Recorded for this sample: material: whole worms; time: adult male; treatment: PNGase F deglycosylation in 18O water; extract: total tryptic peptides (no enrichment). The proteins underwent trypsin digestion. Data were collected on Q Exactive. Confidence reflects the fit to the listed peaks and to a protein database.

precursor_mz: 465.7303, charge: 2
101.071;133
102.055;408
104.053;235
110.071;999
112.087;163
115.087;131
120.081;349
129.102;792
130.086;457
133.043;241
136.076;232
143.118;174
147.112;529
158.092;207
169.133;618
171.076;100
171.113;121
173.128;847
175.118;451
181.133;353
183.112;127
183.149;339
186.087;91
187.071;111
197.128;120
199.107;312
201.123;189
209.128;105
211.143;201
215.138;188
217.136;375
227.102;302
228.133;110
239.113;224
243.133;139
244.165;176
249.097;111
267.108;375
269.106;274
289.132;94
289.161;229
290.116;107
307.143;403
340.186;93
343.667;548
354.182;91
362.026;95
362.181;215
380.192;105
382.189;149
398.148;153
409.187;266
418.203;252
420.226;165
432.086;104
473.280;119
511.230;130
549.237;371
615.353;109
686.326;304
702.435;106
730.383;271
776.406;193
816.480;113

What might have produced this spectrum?
1. IMHEIC(+57.02)K (99%)

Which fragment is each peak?
imm(E) = 102.055, imm(M) = 104.053, imm(H) = 110.071, y1-H2O+ = 129.102, y1-NH3+ = 130.086, imm(C(cam)) = 133.043, y1+ = 147.112, a2+ = 217.136, y2-H2O+ = 289.132, y2-NH3+ = 290.116, y2+ = 307.143, y5++ = 343.667, int(HEI-H2O) = 362.181, int(HEI) = 380.192, b3+ = 382.189, int(MHE) = 398.148, y6++ = 409.187, y3+ = 420.226, b4+ = 511.230, y5+ = 686.326

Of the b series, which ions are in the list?
b3 and b4.